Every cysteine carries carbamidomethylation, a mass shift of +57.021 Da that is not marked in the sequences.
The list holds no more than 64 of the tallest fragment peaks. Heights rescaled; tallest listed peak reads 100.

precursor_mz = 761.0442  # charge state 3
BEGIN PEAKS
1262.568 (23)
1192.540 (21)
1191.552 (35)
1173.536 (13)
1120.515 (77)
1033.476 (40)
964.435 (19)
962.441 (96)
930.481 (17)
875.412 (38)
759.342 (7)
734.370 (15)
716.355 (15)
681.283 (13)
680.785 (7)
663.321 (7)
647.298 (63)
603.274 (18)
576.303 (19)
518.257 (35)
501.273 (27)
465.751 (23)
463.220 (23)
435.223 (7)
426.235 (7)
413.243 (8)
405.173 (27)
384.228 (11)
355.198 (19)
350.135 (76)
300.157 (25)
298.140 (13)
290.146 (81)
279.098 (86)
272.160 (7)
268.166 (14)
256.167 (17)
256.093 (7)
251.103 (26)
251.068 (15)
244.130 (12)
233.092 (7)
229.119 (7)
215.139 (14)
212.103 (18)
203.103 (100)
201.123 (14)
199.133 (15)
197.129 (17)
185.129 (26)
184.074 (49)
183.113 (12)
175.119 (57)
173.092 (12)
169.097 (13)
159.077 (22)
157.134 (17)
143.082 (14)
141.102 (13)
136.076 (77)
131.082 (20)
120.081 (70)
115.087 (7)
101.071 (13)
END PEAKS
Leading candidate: YDALLSALTAAASASDLELDDR
Match confidence: secure, 99%
PTMs: none; Molecular formula: C97H157N25O38; Calculated monoisotopic mass: 2280.1121 Da; Precursor mass error: -0.6 ppm; Cleavages seen: 15 of 21; From protein: Uncharacterized protein (D9Q98_003175, A0A9D4TS88); Location: 335-356; Taxon: Chlorella vulgaris
Annotation: 962.44 is y8, 279.10 is b2, 290.15 is y2, 1120.52 is y10, 136.08 is Imm-Y, 350.14 is b3, 647.30 is y5, 175.12 is y1, 1033.48 is y9, 875.41 is y7, 518.26 is y4, 1191.55 is y11, 405.17 is y3, 251.10 is a2, 185.13 is AL internal, 300.16 is DAL internal, 463.22 is b4, 159.08 is SA internal, 131.08 is SA-CO internal, 576.30 is b5, 157.13 is AL-CO internal, 197.13 is LT-H2O internal, 734.37 is b7, 716.36 is b7-H2O, 201.12 is LS internal, 143.08 is AA internal, 215.14 is LT internal, 1173.54 is y11-H2O, 173.09 is TA internal, 244.13 is TAA internal, 183.11 is LS-H2O internal, 115.09 is AA-CO internal, 272.16 is LSA internal, 435.22 is a4, 229.12 is DL internal

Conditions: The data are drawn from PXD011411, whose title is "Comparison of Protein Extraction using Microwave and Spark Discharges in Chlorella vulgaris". In terms of species, the sample is from Chlorella vulgaris. Cleaved with trypsin. Precursors were fragmented using HCD; instrument: Q Exactive.